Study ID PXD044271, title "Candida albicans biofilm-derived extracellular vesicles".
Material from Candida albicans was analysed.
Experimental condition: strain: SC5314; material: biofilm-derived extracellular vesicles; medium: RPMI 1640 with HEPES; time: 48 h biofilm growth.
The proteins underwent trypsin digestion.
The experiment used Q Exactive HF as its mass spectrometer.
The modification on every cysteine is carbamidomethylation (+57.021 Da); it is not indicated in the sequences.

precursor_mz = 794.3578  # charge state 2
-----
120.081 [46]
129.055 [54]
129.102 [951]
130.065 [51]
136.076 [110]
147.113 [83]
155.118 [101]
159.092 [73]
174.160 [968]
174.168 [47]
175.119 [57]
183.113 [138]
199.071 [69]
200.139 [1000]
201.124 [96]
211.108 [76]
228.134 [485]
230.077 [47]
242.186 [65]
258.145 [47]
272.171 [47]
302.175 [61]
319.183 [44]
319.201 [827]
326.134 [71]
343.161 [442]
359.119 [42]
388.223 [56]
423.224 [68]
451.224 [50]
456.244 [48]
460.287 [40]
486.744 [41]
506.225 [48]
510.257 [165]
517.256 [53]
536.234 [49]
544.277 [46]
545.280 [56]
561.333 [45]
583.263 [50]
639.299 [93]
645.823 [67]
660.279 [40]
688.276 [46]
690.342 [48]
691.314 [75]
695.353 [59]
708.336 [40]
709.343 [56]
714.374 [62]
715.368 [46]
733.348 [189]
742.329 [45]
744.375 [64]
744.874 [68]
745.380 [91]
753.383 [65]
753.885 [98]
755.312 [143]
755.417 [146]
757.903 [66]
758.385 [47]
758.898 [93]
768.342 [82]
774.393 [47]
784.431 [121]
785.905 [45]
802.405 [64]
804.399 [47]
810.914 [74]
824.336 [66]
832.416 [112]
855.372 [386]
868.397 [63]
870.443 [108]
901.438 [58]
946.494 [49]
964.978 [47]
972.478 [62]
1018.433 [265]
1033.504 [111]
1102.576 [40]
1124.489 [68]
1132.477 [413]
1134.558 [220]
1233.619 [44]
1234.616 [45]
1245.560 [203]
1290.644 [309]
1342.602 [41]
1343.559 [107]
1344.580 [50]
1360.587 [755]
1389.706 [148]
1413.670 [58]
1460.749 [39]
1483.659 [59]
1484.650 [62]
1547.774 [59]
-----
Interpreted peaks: {"imm. F": 120.081, "y1-H2O": 129.102, "imm. Y": 136.076, "y1": 147.113, "a2": 200.139, "b2-NH3": 211.108, "b2": 228.134, "y2-H2O": 258.145, "b3-NH3": 326.134, "b3": 343.161, "y3": 423.224, "b4": 456.244, "int DLNY": 506.225, "y4": 510.257, "y5": 639.299, "b6": 733.348, "y6": 768.342, "y7": 855.372, "y8": 1018.433, "y9": 1132.477, "y10": 1245.560, "y11-NH3": 1343.559, "y11": 1360.587}
Leading candidate: NIDLNYSEESFEK
Est. probability: 0.90
Alternatives: none found
Modified residues: none; Monoisotopic mass: 1586.7100 Da; Error: -5.7 ppm; Intensity explained: 47%; Protein: Polyadenylate-binding protein, cytoplasmic and nuclear (PAB1, Q5AI15); Location: 239-251; Measured neutral mass: 1586.701 Da